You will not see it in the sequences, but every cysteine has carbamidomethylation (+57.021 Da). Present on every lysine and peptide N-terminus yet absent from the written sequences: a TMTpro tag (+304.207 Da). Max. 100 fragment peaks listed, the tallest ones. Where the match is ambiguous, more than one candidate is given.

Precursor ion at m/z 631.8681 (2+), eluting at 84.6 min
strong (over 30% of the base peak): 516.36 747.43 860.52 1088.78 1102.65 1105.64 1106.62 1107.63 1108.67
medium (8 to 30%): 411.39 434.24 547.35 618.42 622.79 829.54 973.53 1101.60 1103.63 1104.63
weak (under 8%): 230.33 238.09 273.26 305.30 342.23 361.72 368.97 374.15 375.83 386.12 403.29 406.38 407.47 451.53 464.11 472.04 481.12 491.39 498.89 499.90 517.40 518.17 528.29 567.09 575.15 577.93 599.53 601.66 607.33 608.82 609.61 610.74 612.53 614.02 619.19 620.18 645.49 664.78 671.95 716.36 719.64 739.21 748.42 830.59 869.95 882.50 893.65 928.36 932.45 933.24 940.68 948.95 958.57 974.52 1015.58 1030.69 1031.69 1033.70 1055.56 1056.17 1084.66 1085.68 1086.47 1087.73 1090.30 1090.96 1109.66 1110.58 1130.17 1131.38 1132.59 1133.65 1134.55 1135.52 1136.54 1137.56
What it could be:
1. ELAELLDR (very high)
Modifications: only the fixed ones
Formula: C49[13C]7H96N12[15N]2O18
Intensity explained: 45%
Cleavages seen: 7 of 7
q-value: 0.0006
Residues the ladder does not order: none
Assigned peaks: 386.12 y3-NH3; 403.29 y3; 434.24 b1; 516.36 y4; 517.40 y4 13C; 547.35 b2; 618.42 b3; 622.79 precursor-H2O 2+; 645.49 y5; 716.36 y6; 747.43 b4; 748.42 b4 13C; 829.54 y7; 830.59 y7 13C; 860.52 b5; 973.53 b6; 974.52 b6 13C; 1088.78 b7

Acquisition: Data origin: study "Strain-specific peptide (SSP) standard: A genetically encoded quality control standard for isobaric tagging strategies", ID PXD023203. Sampled organism(s): Mus musculus. Conditions of this sample: material: liver; mixed channels: liver from 8 mouse strains (129S1/SvImJ, A/J, C57BL/6J, CAST/EiJ, NOD/ShiLtJ, NZO/HlLtJ, PWK/PhJ, WSB/EiJ). Digestion enzyme: trypsin. Precursors were fragmented using CID; instrument: Orbitrap Eclipse. Expect fragment mass errors of up to 0.5 m/z.